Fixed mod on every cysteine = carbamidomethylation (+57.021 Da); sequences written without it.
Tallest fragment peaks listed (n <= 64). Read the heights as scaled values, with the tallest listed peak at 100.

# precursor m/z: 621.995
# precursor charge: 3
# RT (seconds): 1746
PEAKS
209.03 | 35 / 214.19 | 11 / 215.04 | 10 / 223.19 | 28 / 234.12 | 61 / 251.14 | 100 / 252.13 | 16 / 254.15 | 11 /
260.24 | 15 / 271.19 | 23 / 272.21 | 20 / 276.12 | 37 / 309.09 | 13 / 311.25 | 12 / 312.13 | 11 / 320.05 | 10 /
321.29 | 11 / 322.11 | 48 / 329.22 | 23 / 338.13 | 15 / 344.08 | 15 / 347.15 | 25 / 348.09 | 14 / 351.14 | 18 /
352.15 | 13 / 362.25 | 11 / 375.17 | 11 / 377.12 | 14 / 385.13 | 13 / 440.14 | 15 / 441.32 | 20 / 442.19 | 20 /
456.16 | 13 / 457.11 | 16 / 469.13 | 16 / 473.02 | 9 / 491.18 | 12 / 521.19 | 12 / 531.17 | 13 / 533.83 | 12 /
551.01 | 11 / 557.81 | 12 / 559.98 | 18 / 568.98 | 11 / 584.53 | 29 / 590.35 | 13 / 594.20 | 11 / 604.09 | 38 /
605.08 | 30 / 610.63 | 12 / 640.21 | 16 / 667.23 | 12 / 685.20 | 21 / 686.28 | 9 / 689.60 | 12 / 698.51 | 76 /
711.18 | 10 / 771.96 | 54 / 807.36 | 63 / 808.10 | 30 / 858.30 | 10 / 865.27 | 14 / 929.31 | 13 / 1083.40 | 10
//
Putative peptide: IHAFPVDRENPGPSSIK
Estimated confidence: very likely, 90%
Calculated mass: 1862.9639 Da | Explained intensity: 39% | Bond coverage: 8 of 16 | Stretches of unproven order: P5-N10, P11-G12, P13-S14, I16-K17
Peaks accounted for: b2 = 251.14; y2 = 260.24; b3 = 322.11; y3-H2O = 329.22; y3 = 347.15; b4 = 469.13; y5 = 531.17; y16^3 = 584.53; b10^2 = 590.35; b12^2 or y7-H2O = 667.23; y7 = 685.20; y7 iso1 = 686.28; y13^2 = 698.51; y14^2 = 771.96; y15^2 = 807.36

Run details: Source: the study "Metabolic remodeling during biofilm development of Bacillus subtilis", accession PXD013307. Organism of origin: Bacillus subtilis subsp. subtilis NCIB 3610 = ATCC 6051 = DSM 10. The sample: strain: NCIB 3610; material: pellicle biofilm cells; time: 32 h. Protein digestion was performed with trypsin. Note that fragmentation was by HCD. Low-resolution MS/MS; allow 0.5 m/z on fragment masses.